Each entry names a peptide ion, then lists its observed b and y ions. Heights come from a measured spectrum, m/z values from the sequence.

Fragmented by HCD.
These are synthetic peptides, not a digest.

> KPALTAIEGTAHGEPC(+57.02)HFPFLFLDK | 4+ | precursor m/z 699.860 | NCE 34
• [147.1128,18.3] y1
• [226.1550,9.7] b2
• [256.1656,3.9] b5++
• [262.1397,18.2] y2
• [375.2238,11.4] y3
• [410.2762,8.0] b4
• [440.2524,11.7] y7++
• [511.3239,4.8] b5
• [522.2922,20.1] y4
• [581.9485,16.7] y14+++
• [582.3610,14.5] b6
• [590.9579,8.1] b17+++
• [624.3408,3.9] b13++
• [635.3763,18.7] y5
• [639.9807,4.2] b18+++
• [658.3173,5.0] y17+++
• [662.3314,4.1] y10++
• [688.8621,25.1] b14++
• [695.4450,9.4] b7
• [710.8577,3.9] y11++
• [737.3884,7.8] b15++
• [782.4447,9.9] y6
• [803.8898,7.5] y13++
• [817.4037,49.0] b16++
• [824.4876,5.2] b8
• [879.4974,100.0] y7
• [881.5091,12.4] b9
• [885.9332,13.9] b17++
• [890.1125,3.8] y24+++
• [959.4674,7.6] b18++
• [982.5568,4.5] b10
• [986.9724,7.4] y17++
• [1026.5659,17.8] y8
• [1051.4937,7.5] y18++
• [1053.5939,9.5] b11
• [1108.0356,4.6] y19++
• [1143.5542,7.2] y20++
• [1376.7168,6.3] b14
• [1420.7083,7.0] y11
• [1743.8312,3.5] y14

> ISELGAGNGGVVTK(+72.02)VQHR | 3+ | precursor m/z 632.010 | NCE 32
• [175.1190,100.0] y1
• [201.1234,50.6] b2
• [330.1660,57.2] b3
• [370.2141,2.7] y5++
• [420.7379,5.6] y6++
• [440.2365,48.3] y3
• [443.2500,7.9] b4
• [519.8063,5.6] y8++
• [539.3049,19.8] y4
• [548.3171,9.2] y9++
• [571.3086,9.4] b6
• [576.8278,14.7] y10++
• [633.8493,19.9] y11++
• [662.3600,31.9] y12++
• [678.3619,0.5] b14++
• [697.8786,25.6] y13++
• [726.3893,46.0] y14++
• [727.8961,6.5] b15++
• [739.4210,8.7] y5
• [782.9313,7.8] y15++
• [840.4686,36.7] y6
• [847.4526,16.2] y16++
• [856.4159,4.2] b10
• [890.9686,4.9] y17++
• [939.5370,45.1] y7
• [955.4843,1.3] b11
• [1038.6055,12.4] y8
• [1095.6270,1.5] y9
• [1152.6484,15.4] y10
• [1266.6913,2.5] y11
• [1323.7128,2.9] y12
• [1564.8555,0.6] y15

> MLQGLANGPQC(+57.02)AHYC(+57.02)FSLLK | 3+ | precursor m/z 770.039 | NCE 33
• [147.1128,77.0] y1
• [245.1318,46.7] b2
• [260.1969,76.2] y2
• [373.1904,49.7] b3
• [373.2809,26.3] y3
• [430.2119,22.7] b4
• [460.3130,16.3] y4
• [607.3813,13.3] y5
• [762.3604,87.8] y12++
• [767.4120,54.6] y6
• [785.3975,14.4] b8
• [790.8710,100.0] y13++
• [847.8925,48.3] y14++
• [883.4111,71.0] y15++
• [930.4753,48.1] y7
• [939.9531,36.0] y16++
• [968.4639,78.5] y17++
• [1010.5088,12.2] b10
• [1024.9606,35.8] b18++
• [1067.5343,72.2] y8
• [1138.5714,43.6] y9
• [1298.6021,41.1] y10
• [1523.7134,19.9] y12
• [1580.7349,29.9] y13